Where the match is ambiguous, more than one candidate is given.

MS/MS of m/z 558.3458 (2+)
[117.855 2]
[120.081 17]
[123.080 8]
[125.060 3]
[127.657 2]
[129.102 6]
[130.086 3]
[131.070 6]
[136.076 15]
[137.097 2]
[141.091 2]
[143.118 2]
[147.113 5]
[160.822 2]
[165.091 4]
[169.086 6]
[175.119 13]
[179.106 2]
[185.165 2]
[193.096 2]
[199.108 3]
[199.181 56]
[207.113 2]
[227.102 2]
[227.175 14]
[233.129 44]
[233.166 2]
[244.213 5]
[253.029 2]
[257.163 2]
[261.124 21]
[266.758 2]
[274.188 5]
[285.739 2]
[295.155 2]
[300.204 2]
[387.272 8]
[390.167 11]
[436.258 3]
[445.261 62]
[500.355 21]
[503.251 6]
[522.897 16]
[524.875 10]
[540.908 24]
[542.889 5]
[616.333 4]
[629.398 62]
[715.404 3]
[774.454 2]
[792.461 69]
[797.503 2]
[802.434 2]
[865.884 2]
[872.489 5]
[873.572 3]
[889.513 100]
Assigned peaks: 175.119 (y1), 274.188 (y2), 387.272 (y3), 500.355 (y4), 629.398 (y5), 792.461 (y6), 889.513 (y7), 445.261 (y7²⁺), 227.175 (b2), 616.333 (b5), 257.163 (y2-NH3), 774.454 (y6-H2O), 872.489 (y7-NH3), 436.258 (y7-H2O²⁺), 199.181 (a2), 233.129 (internal PY-CO), 261.124 (internal PY), 390.167 (internal PYE), 503.251 (internal LPYE), 715.404 (internal PYELLV), 136.076 (Y immonium)
Suggested sequence: LLPYELLVR (near certain, 99%)
Calculated monoisotopic mass: 1114.6750 Da
Precursor error: +1.8 ppm
Share of listed intensity explained: 76%
Backbone bonds with an ion: 7 of 8
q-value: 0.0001
Order not shown by the fragments: none

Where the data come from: The origin of the sample is Entamoeba histolytica HM-1:IMSS. Sample details: strain: HM-1:IMSS; material: trophozoites; genotype: HA-EhRacM overexpression; treatment: DSP crosslinking; medium: BIS medium; extract: anti-HA co-immunoprecipitation eluate. Proteins were cut into peptides with trypsin. Measurements were performed with Orbitrap Fusion Lumos as the instrument.